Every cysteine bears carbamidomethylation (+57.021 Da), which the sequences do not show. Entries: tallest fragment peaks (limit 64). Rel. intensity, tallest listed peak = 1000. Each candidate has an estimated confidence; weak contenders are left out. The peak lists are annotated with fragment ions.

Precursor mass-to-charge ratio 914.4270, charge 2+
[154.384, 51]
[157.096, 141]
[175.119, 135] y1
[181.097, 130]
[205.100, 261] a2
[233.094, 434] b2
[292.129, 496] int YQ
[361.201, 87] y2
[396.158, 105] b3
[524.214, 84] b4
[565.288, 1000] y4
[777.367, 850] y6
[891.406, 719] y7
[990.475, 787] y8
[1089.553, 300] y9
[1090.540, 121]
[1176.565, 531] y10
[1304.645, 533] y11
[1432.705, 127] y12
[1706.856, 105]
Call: TMYQQSVVNPDGFWR (high)
Modified residues: none
Calculated mass: 1826.8410 Da
Precursor mass error: -0.9 ppm
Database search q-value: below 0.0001
Species: Pseudomonas aeruginosa
Precursor neutral mass: 1826.839 Da
Residues whose order the peaks leave open: T1-M2, P10-D11, G12-F13

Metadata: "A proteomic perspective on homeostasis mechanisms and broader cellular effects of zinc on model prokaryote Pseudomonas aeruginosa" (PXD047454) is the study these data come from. Source species: Pseudomonas aeruginosa PAO1. Recorded for this sample: material: cells; medium: M9 minimal medium; time: 16 h (mid-log phase). Proteolytic enzyme: trypsin. Instrument of acquisition: Q Exactive.